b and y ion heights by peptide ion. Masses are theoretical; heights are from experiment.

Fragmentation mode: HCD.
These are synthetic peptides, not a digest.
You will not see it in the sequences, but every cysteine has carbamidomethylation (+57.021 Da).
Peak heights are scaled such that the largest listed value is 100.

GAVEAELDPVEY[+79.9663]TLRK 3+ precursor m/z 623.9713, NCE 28
m/z 129.066, Int. 9 "b2"
m/z 147.113, Int. 6 "y1"
m/z 228.134, Int. 26 "b3"
m/z 303.214, Int. 2 "y2"
m/z 357.177, Int. 7 "b4"
m/z 445.213, Int. 1 "y6 2+"
m/z 517.346, Int. 2 "y4"
m/z 543.273, Int. 90 "y8 2+"
m/z 600.787, Int. 38 "y9 2+"
m/z 657.329, Int. 35 "y10 2+"
m/z 721.850, Int. 15 "y11 2+"
m/z 757.369, Int. 100 "y12 2+"
m/z 760.375, Int. 8 "y5"
m/z 821.890, Int. 49 "y13 2+"
m/z 871.424, Int. 18 "y14 2+"
m/z 889.418, Int. 16 "y6"
m/z 988.486, Int. 7 "y7"
m/z 1085.539, Int. 65 "y8"
m/z 1200.566, Int. 17 "y9"
m/z 1313.650, Int. 5 "y10"

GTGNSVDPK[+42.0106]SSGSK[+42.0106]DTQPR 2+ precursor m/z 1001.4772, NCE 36
m/z 159.076, Int. 5 "b2"
m/z 175.119, Int. 3 "y1"
m/z 272.172, Int. 22 "y2"
m/z 330.141, Int. 4 "b4"
m/z 400.230, Int. 5 "y3"
m/z 417.173, Int. 4 "b5"
m/z 501.278, Int. 43 "y4"
m/z 516.241, Int. 1 "b6"
m/z 616.305, Int. 8 "y5"
m/z 631.268, Int. 3 "b7"
m/z 686.347, Int. 13 "y12 2+"
m/z 786.410, Int. 6 "y6"
m/z 873.442, Int. 5 "y7"
m/z 898.427, Int. 2 "b9"
m/z 930.464, Int. 19 "y8"
m/z 1017.496, Int. 29 "y9"
m/z 1104.528, Int. 49 "y10"
m/z 1274.634, Int. 9 "y11"
m/z 1371.686, Int. 100 "y12"
m/z 1486.713, Int. 18 "y13"
m/z 1585.782, Int. 2 "y14"
m/z 1672.814, Int. 2 "y15"

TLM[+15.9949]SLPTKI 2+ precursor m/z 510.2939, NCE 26
m/z 132.102, Int. 5 "y1"
m/z 215.139, Int. 45 "b2"
m/z 260.197, Int. 13 "y2"
m/z 361.245, Int. 4 "y3"
m/z 362.174, Int. 9 "b3"
m/z 403.228, Int. 27 "y7 2+"
m/z 444.747, Int. 3 "b8 2+"
m/z 449.206, Int. 8 "b4"
m/z 458.297, Int. 72 "y4"
m/z 459.770, Int. 16 "y8 2+"
m/z 562.291, Int. 11 "b5"
m/z 571.381, Int. 8 "y5"
m/z 658.413, Int. 38 "y6"
m/z 760.391, Int. 4 "b7"
m/z 805.449, Int. 100 "y7"
m/z 888.486, Int. 2 "b8"
m/z 918.533, Int. 2 "y8"

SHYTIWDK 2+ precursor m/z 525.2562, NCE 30
m/z 147.113, Int. 22 "y1"
m/z 225.098, Int. 100 "b2"
m/z 245.108, Int. 2 "b4 2+"
m/z 262.140, Int. 26 "y2"
m/z 388.162, Int. 23 "b3"
m/z 448.219, Int. 31 "y3"
m/z 481.740, Int. 33 "y7 2+"
m/z 489.209, Int. 13 "b4"
m/z 561.303, Int. 10 "y4"
m/z 602.293, Int. 9 "b5"
m/z 662.351, Int. 22 "y5"
m/z 788.373, Int. 5 "b6"
m/z 825.414, Int. 67 "y6"
m/z 903.400, Int. 7 "b7"

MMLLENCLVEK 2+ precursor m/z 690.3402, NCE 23
m/z 147.113, Int. 32 "y1"
m/z 263.088, Int. 100 "b2"
m/z 276.155, Int. 41 "y2"
m/z 376.172, Int. 72 "b3"
m/z 489.256, Int. 21 "b4"
m/z 559.300, Int. 41 "y9 2+"
m/z 624.820, Int. 16 "y10 2+"
m/z 762.381, Int. 41 "y6"
m/z 891.424, Int. 84 "y7"
m/z 1004.508, Int. 93 "y8"
m/z 1005.457, Int. 24 "b8"
m/z 1104.525, Int. 14 "b9"
m/z 1117.592, Int. 82 "y9"
m/z 1248.633, Int. 23 "y10"

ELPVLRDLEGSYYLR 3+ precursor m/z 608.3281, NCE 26
m/z 175.119, Int. 1 "y1"
m/z 243.134, Int. 12 "b2"
m/z 288.203, Int. 2 "y2"
m/z 307.668, Int. 1 "y4 2+"
m/z 412.237, Int. 8 "b7 2+"
m/z 451.266, Int. 6 "y3"
m/z 614.330, Int. 5 "y4"
m/z 636.323, Int. 6 "y10 2+"
m/z 692.865, Int. 17 "y11 2+"
m/z 701.362, Int. 3 "y5"
m/z 742.399, Int. 10 "y12 2+"
m/z 758.383, Int. 13 "y6"
m/z 790.925, Int. 100 "y13 2+"
m/z 823.467, Int. 3 "b7"
m/z 887.426, Int. 6 "y7"

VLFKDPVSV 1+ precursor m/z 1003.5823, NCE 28
m/z 205.118, Int. 1 "y2"
m/z 213.160, Int. 13 "b2"
m/z 360.228, Int. 8 "b3"
m/z 401.239, Int. 14 "y4"
m/z 488.323, Int. 10 "b4"
m/z 516.266, Int. 7 "y5"
m/z 603.350, Int. 100 "b5"
m/z 644.361, Int. 16 "y6"
m/z 700.403, Int. 5 "b6"
m/z 791.430, Int. 15 "y7"
m/z 799.471, Int. 23 "b7"
m/z 886.503, Int. 13 "b8"
m/z 904.514, Int. 4 "y8"

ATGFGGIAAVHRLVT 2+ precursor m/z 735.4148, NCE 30
m/z 173.092, Int. 16 "b2"
m/z 230.114, Int. 6 "b3"
m/z 377.182, Int. 7 "b4"
m/z 398.245, Int. 3 "y7 2+"
m/z 433.764, Int. 4 "y8 2+"
m/z 434.203, Int. 4 "b5"
m/z 488.319, Int. 25 "y4"
m/z 490.306, Int. 3 "y9 2+"
m/z 491.225, Int. 9 "b6"
m/z 518.817, Int. 6 "y10 2+"
m/z 547.327, Int. 18 "y11 2+"
m/z 569.809, Int. 29 "b12 2+"
m/z 604.309, Int. 10 "b7"
m/z 620.862, Int. 15 "y12 2+"
m/z 625.378, Int. 49 "y5"
m/z 626.352, Int. 53 "b13 2+"
m/z 649.372, Int. 29 "y13 2+"
m/z 675.346, Int. 7 "b8"
m/z 675.886, Int. 59 "b14 2+"
m/z 699.896, Int. 13 "y14 2+"
m/z 724.446, Int. 35 "y6"
m/z 746.383, Int. 7 "b9"
m/z 795.484, Int. 47 "y7"
m/z 845.452, Int. 4 "b10"
m/z 866.521, Int. 100 "y8"
m/z 979.605, Int. 15 "y9"
m/z 982.510, Int. 7 "b11"
m/z 1036.626, Int. 22 "y10"
m/z 1093.648, Int. 53 "y11"
m/z 1138.612, Int. 1 "b12"
m/z 1240.716, Int. 4 "y12"
m/z 1297.738, Int. 13 "y13"

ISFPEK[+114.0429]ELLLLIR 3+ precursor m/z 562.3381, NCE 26
m/z 175.119, Int. 4 "y1"
m/z 201.123, Int. 20 "b2"
m/z 288.203, Int. 12 "y2"
m/z 314.231, Int. 3 "y5 2+"
m/z 348.192, Int. 3 "b3"
m/z 401.287, Int. 35 "y3"
m/z 473.237, Int. 7 "b7 2+"
m/z 514.371, Int. 63 "y4"
m/z 529.779, Int. 7 "b8 2+"
m/z 556.364, Int. 8 "y8 2+"
m/z 574.287, Int. 6 "b5"
m/z 586.322, Int. 13 "b9 2+"
m/z 627.455, Int. 43 "y5"
m/z 642.864, Int. 3 "b10 2+"
m/z 669.411, Int. 100 "y10 2+"
m/z 740.539, Int. 12 "y6"
m/z 742.945, Int. 56 "y11 2+"
m/z 786.461, Int. 30 "y12 2+"
m/z 869.582, Int. 7 "y7"
m/z 945.468, Int. 14 "b7"
m/z 1058.552, Int. 17 "b8"
m/z 1171.636, Int. 9 "b9"